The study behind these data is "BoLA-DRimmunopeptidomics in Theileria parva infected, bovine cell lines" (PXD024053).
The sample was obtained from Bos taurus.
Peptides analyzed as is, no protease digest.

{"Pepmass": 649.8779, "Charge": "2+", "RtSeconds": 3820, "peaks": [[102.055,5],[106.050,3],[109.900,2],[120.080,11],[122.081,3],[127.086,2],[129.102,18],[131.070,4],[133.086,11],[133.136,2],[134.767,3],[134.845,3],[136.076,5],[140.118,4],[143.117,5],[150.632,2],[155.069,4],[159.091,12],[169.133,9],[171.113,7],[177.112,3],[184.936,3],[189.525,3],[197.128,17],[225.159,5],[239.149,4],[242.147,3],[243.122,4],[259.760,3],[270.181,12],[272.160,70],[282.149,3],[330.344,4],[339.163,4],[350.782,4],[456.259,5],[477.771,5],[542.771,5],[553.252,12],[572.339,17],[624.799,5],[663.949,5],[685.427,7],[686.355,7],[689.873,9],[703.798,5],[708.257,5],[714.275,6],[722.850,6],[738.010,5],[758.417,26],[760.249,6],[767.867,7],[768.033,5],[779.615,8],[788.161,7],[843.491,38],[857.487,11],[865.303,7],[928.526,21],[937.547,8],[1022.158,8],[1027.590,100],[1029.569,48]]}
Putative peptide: GLVWGSSKLVPVG [probable]
Modifications: none; Molecular formula: C61H99N15O16; Monoisotopic mass: 1297.7394 Da; Mass error: +1.4 ppm; Matched intensity: 52%; Backbone bonds with an ion: 5 of 12; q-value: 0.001; Precursor neutral mass: 1297.741 Da; Order taken from the database: G1-L2, G5-L9, P11-G13
Annotation: 143.117 a2, 159.091 immonium W, 169.133 internal VP-CO, 171.113 b2, 197.128 internal VP, 270.181 b3, 272.160 y3, 456.259 b4, 843.491 y9, 928.526 b9, 1027.590 b10, 1029.569 y10